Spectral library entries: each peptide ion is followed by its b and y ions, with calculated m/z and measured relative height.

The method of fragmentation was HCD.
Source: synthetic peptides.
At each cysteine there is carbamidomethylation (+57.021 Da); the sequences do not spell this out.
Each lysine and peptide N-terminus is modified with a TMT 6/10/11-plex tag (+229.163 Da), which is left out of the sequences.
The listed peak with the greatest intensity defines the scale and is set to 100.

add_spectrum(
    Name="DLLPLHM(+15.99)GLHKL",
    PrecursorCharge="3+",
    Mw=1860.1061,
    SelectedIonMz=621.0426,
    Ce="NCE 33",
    Mz=[626.419,781.502,571.365,459.784,796.524,472.283,489.360,533.302,561.813,618.355,540.813,645.881,918.561,313.713,943.560,686.884,458.281,739.503,345.197,668.418,398.766,702.423,758.965,597.355,245.184,1080.619],
    height=[100.0,81.0,72.0,69.0,57.0,49.0,45.0,44.0,44.0,37.0,36.0,19.0,19.0,18.0,16.0,15.0,13.0,13.0,12.0,11.0,10.0,4.0,4.0,3.0,2.0,2.0],
    assignment=["y3","b5","b3","b6++","y5","y6++","y2","b7++","b8++","b9++","y7++","y9++","b6","y3++","y6","b10++","b2","y4","b1","b4","y5++","y10++","y11++","y8++","y2++","y7"]
)

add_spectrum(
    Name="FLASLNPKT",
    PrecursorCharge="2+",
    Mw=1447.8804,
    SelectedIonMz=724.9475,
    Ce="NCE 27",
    Mz=[665.418,574.376,875.519,490.323,377.239,561.360,688.419,761.476,888.535,959.572,648.392,1072.656,801.503],
    height=[100.0,60.0,50.0,40.0,30.0,30.0,30.0,30.0,30.0,30.0,20.0,20.0,10.0],
    assignment=["b8++","y3","b6","b2","b1","b3","y4","b5","y6","y7","b4","y8","y5"]
)

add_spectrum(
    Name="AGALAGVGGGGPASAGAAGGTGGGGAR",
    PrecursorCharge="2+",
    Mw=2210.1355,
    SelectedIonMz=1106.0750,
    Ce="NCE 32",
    Mz=[542.350,613.387,429.266,769.477,670.409,1442.673,301.207,888.428,689.333,826.498,175.119,358.229,997.563,760.370,1598.763,1046.497,940.541,959.465,1214.587,474.242,883.520,1669.800,1385.652,1165.653,1271.609,632.311,1328.630,1252.685,831.407,1541.741,360.199,417.220,575.290,1323.722,1451.780,303.178,1380.743,1522.818,1117.534,1782.884,835.404,955.975,246.156,636.308,693.329,721.840,771.374,799.885,891.946,1094.616,1579.839,1853.921,1910.943],
    height=[100.0,92.0,80.0,76.0,67.0,42.0,40.0,25.0,24.0,24.0,22.0,21.0,20.0,19.0,19.0,16.0,15.0,15.0,15.0,14.0,13.0,13.0,12.0,10.0,10.0,9.0,9.0,8.0,7.0,7.0,6.0,6.0,6.0,6.0,5.0,4.0,4.0,4.0,3.0,3.0,2.0,2.0,1.0,1.0,1.0,1.0,1.0,1.0,1.0,1.0,1.0,1.0,1.0],
    assignment=["b4","b5","b3","b7","b6","y20","b1","y12","y9","b8","y1","b2","b11","y10","y22","y14","b10","y13","y16","y6","b9","y23","y19","b13","y17","y8","y18","b14","y11","y21","y4","y5","y7","b15","b17","y3","b16","b18","y15","y24","y23++","y26++","y2","y17++","y19++","y20++","y21++","y22++","y24++","b12","b19","y25","y26"]
)

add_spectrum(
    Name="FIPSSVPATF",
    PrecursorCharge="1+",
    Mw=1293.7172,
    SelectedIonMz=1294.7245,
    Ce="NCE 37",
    Mz=[377.239,490.323,761.440,674.407,267.134,435.224,860.508,587.375,166.086],
    height=[100.0,72.0,24.0,12.0,6.0,6.0,4.0,2.0,1.0],
    assignment=["b1","b2","b5","b4","y2","y4","b6","b3","y1"]
)

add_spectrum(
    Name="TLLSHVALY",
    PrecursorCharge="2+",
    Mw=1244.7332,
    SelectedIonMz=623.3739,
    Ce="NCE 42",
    Mz=[644.418,557.386,391.242,444.302,781.477,331.218,182.081,440.776,295.165,476.295,880.545],
    height=[100.0,33.0,27.0,16.0,11.0,5.0,4.0,4.0,3.0,3.0,1.0],
    assignment=["b4","b3","b5++","b2","b5","b1","y1","b6++","y2","b7++","b6"]
)

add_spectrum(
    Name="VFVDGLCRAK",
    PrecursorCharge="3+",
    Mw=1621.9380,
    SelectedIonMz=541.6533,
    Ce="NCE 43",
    Mz=[467.279,447.313,329.239,690.402,476.307,747.424,376.276,647.861,575.375,860.508,933.550,302.211,574.326,588.823,1048.577,524.792,1294.714,382.226,438.768,763.445,1147.646,1020.539],
    height=[100.0,45.0,44.0,38.0,37.0,36.0,29.0,17.0,15.0,6.0,5.0,4.0,4.0,4.0,4.0,3.0,3.0,2.0,2.0,2.0,2.0,1.0],
    assignment=["y6++","y2","b1","b4","b2","b5","y1","y9++","b3","b6","y6","y3++","y8++","b8++","y7","y7++","y9","y4++","y5++","y4","y8","b7"]
)

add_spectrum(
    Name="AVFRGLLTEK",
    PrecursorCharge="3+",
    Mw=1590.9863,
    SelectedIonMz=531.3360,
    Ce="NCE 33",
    Mz=[719.450,606.366,352.226,376.276,505.318,608.866,646.400,889.556,301.207,493.821,303.687,400.276,547.344,360.229,437.279,544.345,380.737,596.866,523.332,832.534],
    height=[100.0,46.4,38.1,27.4,23.8,11.9,10.7,9.5,8.3,8.3,7.1,7.1,6.0,4.8,4.8,4.8,3.6,3.6,2.4,2.4],
    assignment=["y4","y3","b4++","y1","y2","b9++","y9++","y6","b1","b7++","y3++","b2","b3","y4++","b6++","b8++","b5++","y8++","y7++","y5"]
)

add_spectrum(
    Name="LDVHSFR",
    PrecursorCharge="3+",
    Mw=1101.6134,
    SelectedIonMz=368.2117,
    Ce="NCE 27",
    Mz=[458.281,409.219,273.643,323.177,557.350,546.278,175.119,322.187,343.254,347.708,391.224,760.374],
    height=[100.0,67.0,54.0,38.0,26.0,12.0,7.0,6.0,5.0,5.0,3.0,1.0],
    assignment=["b2","y3","y4++","y5++","b3","y4","y1","y2","b1","b4++","b5++","y6"]
)

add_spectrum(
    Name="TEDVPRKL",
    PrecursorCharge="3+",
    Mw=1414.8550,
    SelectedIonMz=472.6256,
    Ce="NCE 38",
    Mz=[421.295,575.287,371.760,460.260,489.360,674.356,331.218,478.808,464.258,543.329,132.102,742.514],
    height=[100.0,90.0,12.0,12.0,12.0,11.0,5.0,5.0,3.0,2.0,1.0,1.0],
    assignment=["y5++","b3","y4++","b2","y2","b4","b1","y6++","b6++","y7++","y1","y4"]
)

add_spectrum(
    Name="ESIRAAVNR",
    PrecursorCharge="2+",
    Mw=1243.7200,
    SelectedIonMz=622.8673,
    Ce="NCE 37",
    Mz=[175.119,1070.616,443.764,535.811,359.213,530.305,446.245,956.573,559.329,459.267,886.522,358.219,857.504,429.256,799.490,289.162],
    height=[100.0,92.0,50.0,30.0,24.0,24.0,14.0,13.0,12.0,10.0,9.0,7.0,6.0,5.0,5.0,4.0],
    assignment=["y1","b8","y8++","b8++","b1","y5","b2","b7","b3","y4","y8","b4++","b6","b6++","y7","y2"]
)